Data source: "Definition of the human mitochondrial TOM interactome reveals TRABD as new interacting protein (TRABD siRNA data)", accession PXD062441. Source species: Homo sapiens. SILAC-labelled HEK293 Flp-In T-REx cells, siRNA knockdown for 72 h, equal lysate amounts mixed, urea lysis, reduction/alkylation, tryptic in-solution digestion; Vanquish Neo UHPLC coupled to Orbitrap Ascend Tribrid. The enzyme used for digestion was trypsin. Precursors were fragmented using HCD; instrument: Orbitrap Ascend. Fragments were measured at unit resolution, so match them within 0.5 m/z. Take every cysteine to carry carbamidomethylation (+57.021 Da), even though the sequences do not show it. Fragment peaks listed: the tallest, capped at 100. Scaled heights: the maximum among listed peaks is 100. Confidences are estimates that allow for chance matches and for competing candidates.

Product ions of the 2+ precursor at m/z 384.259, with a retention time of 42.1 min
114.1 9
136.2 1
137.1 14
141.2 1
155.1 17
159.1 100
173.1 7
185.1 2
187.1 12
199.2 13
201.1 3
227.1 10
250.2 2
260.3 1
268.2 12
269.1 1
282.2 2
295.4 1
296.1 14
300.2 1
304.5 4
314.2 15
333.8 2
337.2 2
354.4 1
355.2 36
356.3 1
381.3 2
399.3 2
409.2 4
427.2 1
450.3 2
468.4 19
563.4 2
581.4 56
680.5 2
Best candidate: SVLISLK[Label:13C(6)15N(2)]
Estimated confidence: high
Runners-up: none close
PTMs: a heavy SILAC label on K7
Theoretical neutral mass: 766.5044 Da
Intensity explained: 72%
Peak assignments: a2 159.1, y5 581.4, y3 355.2, y4 468.4, y1 155.1, y1-H2O 137.1, y2 268.2, b2 187.1, y2-H2O 250.2, b3-H2O 282.2, y3 isotope 356.3